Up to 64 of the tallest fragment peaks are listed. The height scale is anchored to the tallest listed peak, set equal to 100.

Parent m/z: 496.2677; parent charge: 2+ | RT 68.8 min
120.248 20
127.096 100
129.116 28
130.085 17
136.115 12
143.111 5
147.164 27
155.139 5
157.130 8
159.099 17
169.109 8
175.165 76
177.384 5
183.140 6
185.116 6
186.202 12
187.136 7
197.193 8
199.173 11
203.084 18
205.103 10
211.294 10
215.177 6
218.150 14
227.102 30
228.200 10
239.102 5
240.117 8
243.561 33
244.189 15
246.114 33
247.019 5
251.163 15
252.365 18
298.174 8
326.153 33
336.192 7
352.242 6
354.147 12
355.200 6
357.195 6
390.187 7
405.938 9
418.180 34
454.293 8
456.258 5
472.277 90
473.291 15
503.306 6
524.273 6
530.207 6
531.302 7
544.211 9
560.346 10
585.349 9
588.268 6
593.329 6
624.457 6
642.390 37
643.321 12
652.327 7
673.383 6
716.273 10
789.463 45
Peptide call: AMFGLPEVK (prob. 0.99)
Modifications: none; Elemental formula: C46H74N10O12S; Intensity explained: 21%; Bonds covered: 4 of 8; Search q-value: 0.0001; Residues whose order the peaks leave open: A1-M2, P6-K9
Peak identities:
- y1-NH3, 130.085
- b2, 203.084
- y4, 472.277
- y5, 585.349
- y6, 642.390
- y7, 789.463

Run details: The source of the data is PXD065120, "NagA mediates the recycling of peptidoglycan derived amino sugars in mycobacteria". Organism: Mycolicibacterium smegmatis. Sample conditions: material: whole cells; medium: Middlebrook 7H9; time: mid-exponential phase (OD600 0.8); genotype: wild type. The sample was digested using trypsin. Acquisition instrument: Orbitrap Fusion.